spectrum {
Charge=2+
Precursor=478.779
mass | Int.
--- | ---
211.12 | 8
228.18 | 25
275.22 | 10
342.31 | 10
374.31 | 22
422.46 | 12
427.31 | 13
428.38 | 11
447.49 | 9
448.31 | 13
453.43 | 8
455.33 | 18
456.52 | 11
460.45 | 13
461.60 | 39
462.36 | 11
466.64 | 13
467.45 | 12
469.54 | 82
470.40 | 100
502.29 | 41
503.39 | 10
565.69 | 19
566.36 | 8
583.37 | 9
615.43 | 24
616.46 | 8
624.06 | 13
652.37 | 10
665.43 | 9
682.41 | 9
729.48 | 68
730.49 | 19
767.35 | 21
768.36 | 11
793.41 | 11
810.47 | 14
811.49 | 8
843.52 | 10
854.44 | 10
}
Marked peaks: 275.22 [y2], 374.31 [y3], 502.29 [y4], 615.43 [y5], 729.48 [y6], 843.52 [y7], 422.46 [y7++], 228.18 [b2], 342.31 [b3], 455.33 [b4], 583.37 [b5], 682.41 [b6], 810.47 [b7], 211.12 [b2-NH3], 566.36 [b5-NH3], 665.43 [b6-NH3], 793.41 [b7-NH3], 427.31 [a4], 469.54 [precursor-H2O++], 503.39 [y4 isotope], 616.46 [y5 isotope], 730.49 [y6 isotope], 811.49 [b7 isotope]
Candidate: LNNIQVQK
Reliability: confident, 99%
Chemical formula: C41H73N13O13
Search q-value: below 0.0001
Measured neutral mass: 955.543 Da
Residues whose order the peaks leave open: none

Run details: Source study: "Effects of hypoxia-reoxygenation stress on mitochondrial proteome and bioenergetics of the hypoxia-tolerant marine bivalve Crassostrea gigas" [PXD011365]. Species of origin: Magallana gigas. Recorded for this sample: material: gill mitochondria; extract: phosphoprotein-enriched mitochondrial proteins. The digest was prepared with trypsin. Expect fragment mass errors of up to 0.5 m/z.